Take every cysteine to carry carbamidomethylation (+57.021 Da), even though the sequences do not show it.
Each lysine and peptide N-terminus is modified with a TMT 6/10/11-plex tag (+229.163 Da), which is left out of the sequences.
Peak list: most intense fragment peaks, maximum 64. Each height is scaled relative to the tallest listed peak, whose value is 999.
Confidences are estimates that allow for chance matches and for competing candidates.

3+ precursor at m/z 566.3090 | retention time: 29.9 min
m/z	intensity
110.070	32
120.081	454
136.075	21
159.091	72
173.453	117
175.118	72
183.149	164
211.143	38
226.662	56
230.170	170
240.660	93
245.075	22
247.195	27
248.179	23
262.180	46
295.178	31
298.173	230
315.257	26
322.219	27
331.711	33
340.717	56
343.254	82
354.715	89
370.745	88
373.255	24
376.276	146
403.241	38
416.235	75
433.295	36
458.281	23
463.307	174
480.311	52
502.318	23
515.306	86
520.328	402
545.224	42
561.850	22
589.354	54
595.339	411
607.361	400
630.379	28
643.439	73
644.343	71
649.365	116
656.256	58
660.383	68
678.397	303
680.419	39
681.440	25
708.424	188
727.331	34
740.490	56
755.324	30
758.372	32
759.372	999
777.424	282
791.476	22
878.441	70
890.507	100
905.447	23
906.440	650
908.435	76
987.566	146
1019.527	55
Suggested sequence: ADVEDFLASGSK
Confidence in the match: very high, 99%
Molecular formula: C69[13C]8H123N15[15N]2O25; Calculated monoisotopic mass: 1695.9085 Da; Matched intensity: 56%; Cleavages seen: 10 of 11; Precursor neutral mass: 1695.905 Da; Residues whose order the peaks leave open: A1-D2
Fragment ions:
376.276,y1
463.307,y2
520.328,y3
607.361,y4
678.397,y5
791.476,y6
416.235,b2
515.306,b3
644.343,b4
759.372,b5
906.440,b6
1019.527,b7
502.318,y3-H2O
589.354,y4-H2O
295.178,y4-H2O²⁺
660.383,y5-H2O
878.441,a6
245.075,ED internal
120.081,immonium F
230.170,whole tag
Further peaks fit a co-eluting peptide: LHDLPIQEFVVR (3+, m/z 565.66): y1 175.118, y3 373.255, b2 480.311, b3 595.339, y5 649.365, b4 708.424, y6 777.424, y7 890.507, y8 987.566

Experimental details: Sample from Arabidopsis thaliana. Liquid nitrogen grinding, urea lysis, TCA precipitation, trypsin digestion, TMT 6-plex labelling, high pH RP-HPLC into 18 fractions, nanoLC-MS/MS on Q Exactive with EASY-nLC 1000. Recorded for this sample: material: seedling. The protein sample was treated with trypsin for digestion. The fragmentation method was HCD, and the measurements were made on Q Exactive.